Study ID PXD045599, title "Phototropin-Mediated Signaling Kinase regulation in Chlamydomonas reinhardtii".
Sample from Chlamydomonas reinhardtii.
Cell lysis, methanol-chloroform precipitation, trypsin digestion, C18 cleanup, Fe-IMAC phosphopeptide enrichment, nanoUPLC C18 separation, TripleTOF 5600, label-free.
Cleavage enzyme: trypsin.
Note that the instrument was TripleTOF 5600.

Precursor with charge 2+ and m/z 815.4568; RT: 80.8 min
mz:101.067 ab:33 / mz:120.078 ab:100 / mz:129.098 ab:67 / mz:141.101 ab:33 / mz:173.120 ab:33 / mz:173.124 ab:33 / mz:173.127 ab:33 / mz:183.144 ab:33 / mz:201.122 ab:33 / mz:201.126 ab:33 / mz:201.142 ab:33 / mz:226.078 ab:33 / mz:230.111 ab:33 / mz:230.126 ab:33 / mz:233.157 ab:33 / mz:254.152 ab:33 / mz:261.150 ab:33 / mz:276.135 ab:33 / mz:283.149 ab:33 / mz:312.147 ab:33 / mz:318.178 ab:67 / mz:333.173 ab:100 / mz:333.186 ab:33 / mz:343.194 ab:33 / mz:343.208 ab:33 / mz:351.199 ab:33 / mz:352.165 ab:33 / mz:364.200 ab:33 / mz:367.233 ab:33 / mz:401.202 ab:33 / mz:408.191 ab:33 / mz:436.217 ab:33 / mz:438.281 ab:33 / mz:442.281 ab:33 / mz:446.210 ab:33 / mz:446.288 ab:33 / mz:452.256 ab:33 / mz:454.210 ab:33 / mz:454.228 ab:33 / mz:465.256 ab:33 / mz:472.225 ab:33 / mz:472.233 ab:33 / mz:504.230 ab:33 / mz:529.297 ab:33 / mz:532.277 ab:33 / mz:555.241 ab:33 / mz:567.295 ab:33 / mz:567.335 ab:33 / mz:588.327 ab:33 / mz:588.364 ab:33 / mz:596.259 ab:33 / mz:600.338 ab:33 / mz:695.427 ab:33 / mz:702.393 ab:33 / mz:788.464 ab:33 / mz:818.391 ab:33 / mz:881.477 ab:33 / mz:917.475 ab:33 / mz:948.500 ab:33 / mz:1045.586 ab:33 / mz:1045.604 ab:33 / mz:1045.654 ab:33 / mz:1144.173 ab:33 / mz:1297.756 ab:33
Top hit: TVAEAIKESIAAIGEK, confident, 99%
PTMs: none | Monoisotopic mass: 1628.8985 Da | Explained intensity: 20% | Bond coverage: 8 of 15
Assignments:
  333.173 y3
  173.127 a2
  201.122 b2
  254.152 b3-H2O
  401.202 b4
  454.228 b5-H2O
  465.256 b9++
  472.233 b5
  588.327 y6
  788.464 y8
  1045.586 y10
  1297.756 b13